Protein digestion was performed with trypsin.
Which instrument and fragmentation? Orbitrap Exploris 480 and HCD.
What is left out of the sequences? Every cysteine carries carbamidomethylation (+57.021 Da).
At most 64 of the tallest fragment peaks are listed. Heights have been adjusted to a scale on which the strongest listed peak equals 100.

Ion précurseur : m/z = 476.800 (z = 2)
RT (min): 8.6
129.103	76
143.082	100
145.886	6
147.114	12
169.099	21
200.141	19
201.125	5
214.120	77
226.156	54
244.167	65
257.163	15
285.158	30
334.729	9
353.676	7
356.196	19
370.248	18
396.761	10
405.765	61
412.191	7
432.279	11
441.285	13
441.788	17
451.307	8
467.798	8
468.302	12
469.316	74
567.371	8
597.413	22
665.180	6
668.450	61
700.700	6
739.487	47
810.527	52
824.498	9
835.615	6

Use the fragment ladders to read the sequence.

Precursor at m/z 476.800 and 2+, hence neutral mass 951.585 Da.

With water plus a proton (19.018) as the starting point, the y ladder from the C-terminus reads:
y1 147.114: +128.096 = K
y2 244.167: +97.053 = P
y4 469.316: +225.149 = a gap that could be K + P
y5 597.413: +128.097 = K
y6 668.450: +71.037 = A
y7 739.487: +71.037 = A
y8 810.527: +71.040 = A
Step from the final y ion to the whole peptide (MH+): 142.07 = maybe A + A

From the N-terminus, the b series, with one proton (1.007) as its origin:
b2 143.082: +142.075 = maybe A + A
b3 214.120: +71.038 = A
b4 285.158: +71.038 = A
b5 356.196: +71.038 = A

What the steps support is <142.075>AAAK<225.149>PK; they leave the rest open.

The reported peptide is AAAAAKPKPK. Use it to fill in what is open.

AA weighs 142.074, for the gap of 142.075.
PK weighs 225.148, for the gap of 225.149.
Its calculated mass is 951.587 Da, and the precursor gives 951.585.

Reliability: 99%
Peak annotations: 147.114 [y1 +K]; 244.167 [y2 +P]; 469.316 [y4 +PK]; 597.413 [y5 +K]; 668.450 [y6 +A]; 334.729 [y6^2+]; 739.487 [y7 +A]; 370.248 [y7^2+]; 810.527 [y8 +A]; 405.765 [y8^2+]; 441.285 [y9^2+ +A]; 143.082 [b2 +AA]; 214.120 [b3 +A]; 285.158 [b4 +A]; 356.196 [b5 +A]; 129.103 [y1-H2O]; 226.156 [y2-H2O]; 451.307 [y4-H2O]; 257.163 [a4]; 467.798 [parent-H2O^2+]; 200.141 [internal AK]